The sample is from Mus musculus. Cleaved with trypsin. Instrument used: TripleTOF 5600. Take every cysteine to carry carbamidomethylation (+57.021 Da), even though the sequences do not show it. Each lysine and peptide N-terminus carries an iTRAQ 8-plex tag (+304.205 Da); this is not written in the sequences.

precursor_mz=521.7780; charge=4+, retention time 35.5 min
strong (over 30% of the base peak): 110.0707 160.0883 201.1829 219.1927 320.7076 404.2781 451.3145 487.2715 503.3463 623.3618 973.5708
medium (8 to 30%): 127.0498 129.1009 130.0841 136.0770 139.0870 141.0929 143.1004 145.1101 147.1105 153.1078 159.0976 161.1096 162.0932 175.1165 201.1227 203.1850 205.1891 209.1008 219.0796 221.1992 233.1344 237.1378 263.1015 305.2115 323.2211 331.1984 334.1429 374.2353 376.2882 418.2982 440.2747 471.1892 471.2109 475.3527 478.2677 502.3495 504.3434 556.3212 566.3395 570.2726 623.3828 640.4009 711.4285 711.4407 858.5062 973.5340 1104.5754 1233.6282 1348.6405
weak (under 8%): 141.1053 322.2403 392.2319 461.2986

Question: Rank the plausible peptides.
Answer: VVHAFDMEDLGDK
Chance of being right: 99%

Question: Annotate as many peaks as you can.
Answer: 503.3463: b2 | 404.2781: b1 | 110.0707: imm. H | 451.3145: y1 | 487.2715: b6++ | 320.7076: b3++ | 623.3618: y3 | 711.4407: b4 | 305.2115: tag ion | 566.3395: y2 | 1348.6405: b9 | 640.4009: b3 | 209.1008: internal-HA | 475.3527: a2 | 973.5340: b6 | 263.1015: internal-FD | 858.5062: b5 | 478.2677: b6-H2O++ | 1104.5754: b7

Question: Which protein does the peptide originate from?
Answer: CDGSH iron-sulfur domain-containing protein 1 (Cisd1, Q91WS0), residues 56 to 68.

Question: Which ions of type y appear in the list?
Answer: y1, y2 and y3.